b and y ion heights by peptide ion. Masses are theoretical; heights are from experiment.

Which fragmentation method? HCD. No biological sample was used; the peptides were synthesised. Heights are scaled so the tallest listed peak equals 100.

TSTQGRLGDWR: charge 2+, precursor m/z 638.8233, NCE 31
175.119:4 (y(1))
189.087:2 (b(2))
361.198:100 (y(2))
631.316:2 (b(6))
646.331:2 (y(5))
916.448:90 (b(9))
1102.528:1 (b(10))

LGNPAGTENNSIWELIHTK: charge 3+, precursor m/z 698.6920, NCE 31
147.113:8 (y(1))
171.113:29 (b(2))
248.160:18 (y(2))
285.156:51 (b(3))
382.208:5 (b(4))
385.219:65 (y(3))
453.246:6 (b(5))
463.758:15 (y(7)^2)
498.303:26 (y(4))
510.267:2 (b(6))
520.300:1 (y(8)^2)
563.816:1 (y(9)^2)
611.388:30 (y(5))
677.859:4 (y(11)^2)
740.430:37 (y(6))
792.904:4 (y(13)^2)
821.415:17 (y(14)^2)
854.400:4 (b(9))
856.934:9 (y(15)^2)
905.460:65 (y(16)^2)
926.509:100 (y(7))
962.482:1 (y(17)^2)
968.443:3 (b(10))
990.992:3 (y(18)^2)
1039.594:16 (y(8))
1055.475:6 (b(11))
1126.625:12 (y(9))
1168.559:2 (b(12))
1240.668:6 (y(10))
1354.711:7 (y(11))
1483.754:4 (y(12))
1584.802:2 (y(13))
1641.823:3 (y(14))

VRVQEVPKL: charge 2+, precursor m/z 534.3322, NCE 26
132.102:2 (y(1))
260.197:3 (y(2))
306.677:2 (b(5)^2)
356.211:4 (b(6)^2)
357.250:40 (y(3))
404.737:2 (b(7)^2)
456.318:5 (y(4))
468.785:2 (b(8)^2)
483.304:1 (b(4))
612.346:19 (b(5))
711.415:100 (b(6))
808.468:1 (b(7))
812.488:1 (y(7))
936.562:3 (b(8))